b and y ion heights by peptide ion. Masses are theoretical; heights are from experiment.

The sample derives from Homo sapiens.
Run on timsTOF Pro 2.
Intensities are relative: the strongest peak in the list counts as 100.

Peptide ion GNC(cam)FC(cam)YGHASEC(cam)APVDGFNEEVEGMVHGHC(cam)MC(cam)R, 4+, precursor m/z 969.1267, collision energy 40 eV
332.102	47	b3
479.171	29	b4
479.184	28	y7++
528.718	34	y8++
622.749	27	y10++
626.221	13	y4
642.232	100	b11++
757.766	72	b13++
801.326	47	y13++
802.265	24	b6
806.292	24	b14++
820.301	38	y6
913.340	37	b16++
922.868	47	y15++
957.360	26	y7
996.345	71	b8
996.403	31	y16++
1024.913	13	y17++
1056.428	70	y8
1067.382	24	b9
1082.427	27	y18++
1136.928	14	b20++
1180.487	85	y20++
1244.490	12	y10
1404.059	12	y24++
1443.487	12	b12
1472.601	36	y12
1514.525	66	b13

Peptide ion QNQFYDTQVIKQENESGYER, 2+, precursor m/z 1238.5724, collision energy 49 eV
518.236	100	b4
1111.465	15	y9
1124.501	72	b9
1239.560	99	y10
1352.644	35	y11

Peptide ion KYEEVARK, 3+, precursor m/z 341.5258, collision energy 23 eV
303.214	41	y2
374.251	66	y3
421.208	100	b3
473.319	37	y4
602.362	51	y5
731.405	76	y6

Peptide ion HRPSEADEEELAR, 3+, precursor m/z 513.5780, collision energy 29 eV
246.156	100	y2
294.167	36	b2
304.151	75	b5++
339.670	58	b6++
359.240	20	y3
397.183	66	b7++
431.201	23	y7++
461.704	10	b8++
488.283	20	y4
526.226	74	b9++
590.747	40	b10++
607.295	60	b5
617.325	31	y5
678.332	35	b6
701.334	46	y12++
746.368	43	y6
793.359	18	b7
861.395	15	y7
922.401	19	b8
932.432	10	y8
1061.475	19	y9
1180.487	43	b10